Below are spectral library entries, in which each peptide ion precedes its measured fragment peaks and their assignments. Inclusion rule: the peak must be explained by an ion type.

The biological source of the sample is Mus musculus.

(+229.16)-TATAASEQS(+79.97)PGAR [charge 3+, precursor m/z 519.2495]
884.425,5 <y9-H3PO4>
813.388,25 <y8-H3PO4>
732.411,15 <b6>
726.356,14 <y7-H3PO4>
714.401,18 <b6-H2O>
645.379,39 <b5>
617.384,8 <a5>
597.312,34 <y6-H3PO4>
574.341,100 <b4>
556.331,16 <b4-H2O>
546.347,19 <a4>
503.304,75 <b3>
485.293,32 <b3-H2O>
475.309,10 <a3>
469.253,25 <y5-H3PO4>
402.256,26 <b2>
400.231,76 <y4>
383.205,10 <y4-NH3>
374.261,6 <a2>
331.219,16 <b1>
303.178,18 <y3>
246.157,6 <y2>
230.171,36 <intact tag>
200.619,5 <y4^2>
175.120,22 <y1>
158.093,5 <y1-NH3>
Confidence: 99%